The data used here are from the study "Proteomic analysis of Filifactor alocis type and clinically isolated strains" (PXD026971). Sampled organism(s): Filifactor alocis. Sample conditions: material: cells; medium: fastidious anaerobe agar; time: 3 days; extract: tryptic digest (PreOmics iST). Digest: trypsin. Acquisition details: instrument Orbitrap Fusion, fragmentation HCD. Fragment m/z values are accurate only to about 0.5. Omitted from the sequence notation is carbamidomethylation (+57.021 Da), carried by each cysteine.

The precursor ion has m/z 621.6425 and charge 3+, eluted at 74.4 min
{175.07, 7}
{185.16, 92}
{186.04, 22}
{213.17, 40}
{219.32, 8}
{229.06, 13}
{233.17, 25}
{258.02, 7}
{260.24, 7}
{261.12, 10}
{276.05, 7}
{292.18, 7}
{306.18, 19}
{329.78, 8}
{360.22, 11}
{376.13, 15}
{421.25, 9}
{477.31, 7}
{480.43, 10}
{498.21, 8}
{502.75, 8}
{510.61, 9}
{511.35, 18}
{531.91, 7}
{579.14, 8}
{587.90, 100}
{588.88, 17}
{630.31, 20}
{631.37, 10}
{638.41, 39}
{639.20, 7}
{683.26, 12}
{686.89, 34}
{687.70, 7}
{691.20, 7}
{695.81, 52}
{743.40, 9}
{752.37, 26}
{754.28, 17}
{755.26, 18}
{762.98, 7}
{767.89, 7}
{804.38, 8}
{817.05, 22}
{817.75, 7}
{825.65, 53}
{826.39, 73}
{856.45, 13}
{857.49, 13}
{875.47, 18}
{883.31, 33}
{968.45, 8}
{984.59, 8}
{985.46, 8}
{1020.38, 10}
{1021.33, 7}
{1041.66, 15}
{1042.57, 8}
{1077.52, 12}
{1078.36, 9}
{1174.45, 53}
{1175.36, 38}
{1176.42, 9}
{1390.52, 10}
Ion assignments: y1 175.07, y2 306.18, y5 683.26, y6 754.28, y7 883.31, y8 1020.38, y8^2 510.61, y9 1077.52, y10 1174.45, y10^2 587.90, y11^2 638.41, y12 1390.52, y12^2 695.81, y13^2 752.37, y14^2 825.65, y15^2 875.47, b2 213.17, b3 360.22, y12-H2O^2 686.89, y13-H2O^2 743.40, y14-H2O^2 817.05, a2 185.16, y8 13C 1021.33, y9 13C 1078.36, y10 13C 1175.36
Proposed sequence: IVFLDTPGHEAFTEMR, probability 99%
Elemental formula: C84H127N21O25S
Calculated mass: 1861.9033 Da
Precursor mass error: +1.3 ppm
Bond coverage: 13 of 15
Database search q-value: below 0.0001
Protein: Translation initiation factor IF-2 (infB, D6GRX2)
Protein positions: 311-326
Species: Filifactor alocis
Observed mass: 1861.906 Da